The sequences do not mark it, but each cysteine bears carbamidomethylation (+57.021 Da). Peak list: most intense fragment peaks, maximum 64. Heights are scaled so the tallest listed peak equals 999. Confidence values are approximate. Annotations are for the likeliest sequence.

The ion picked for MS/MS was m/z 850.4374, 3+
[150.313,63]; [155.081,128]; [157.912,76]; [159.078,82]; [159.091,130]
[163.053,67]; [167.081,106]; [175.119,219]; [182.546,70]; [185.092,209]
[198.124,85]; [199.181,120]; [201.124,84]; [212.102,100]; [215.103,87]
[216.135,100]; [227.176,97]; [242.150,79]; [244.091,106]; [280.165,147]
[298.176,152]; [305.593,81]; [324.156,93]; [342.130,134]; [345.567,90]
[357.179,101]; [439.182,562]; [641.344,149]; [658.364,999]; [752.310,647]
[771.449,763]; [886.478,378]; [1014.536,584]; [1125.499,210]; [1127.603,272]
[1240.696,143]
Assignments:
175.119 y1
658.364 y5
771.449 y6
886.478 y7
1014.536 y8
1127.603 y9
1240.696 y10
159.078 b2
1125.499 b11
641.344 y5-NH3
357.179 b4-NH3
167.081 internal PS-H2O
185.092 internal PS
198.124 internal SK-H2O
199.181 internal LL-CO
201.124 internal SL
216.135 internal SK
227.176 internal LL
242.150 internal LQ
244.091 internal QD
280.165 internal PSL-H2O
298.176 internal PSL
324.156 internal PPE
342.130 internal PED
439.182 internal PPED
159.091 imm. W
Sequence: GTSKPPEDPTDPSLLQDIPSWLR [good]
Mods: none; Calculated mass: 2548.2809 Da; Matched intensity: 81%; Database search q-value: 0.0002; Source protein: RNA-binding protein VTS1 (MMYC01_203113, A0A175W955); Protein positions: 523-545; Measured neutral mass: 2548.290 Da; Stretches of unproven order: G1-T2, S3-D11, P12-S13, P19-L22

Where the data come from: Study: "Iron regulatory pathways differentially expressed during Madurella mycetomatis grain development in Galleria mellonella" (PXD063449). The sample material stems from Madurella mycetomatis. Mycelia grown 7 days in iron-deplete medium, ground in liquid nitrogen, SDS lysis, FASP tryptic digest; 250 ng peptides on Dionex RSLCnano with Q Exactive, 2 h 13 min gradient, Top15 DDA; Proteome Discoverer search. Experimental condition: strain: MM55; material: mycelia; treatment: iron limitation; time: 7 days; medium: iron-deplete yeast nitrogen base with glucose and glutamine, pH 6.5; extract: SDS lysate, FASP tryptic digest. The proteins were cleaved with trypsin. Acquisition: HCD on Q Exactive.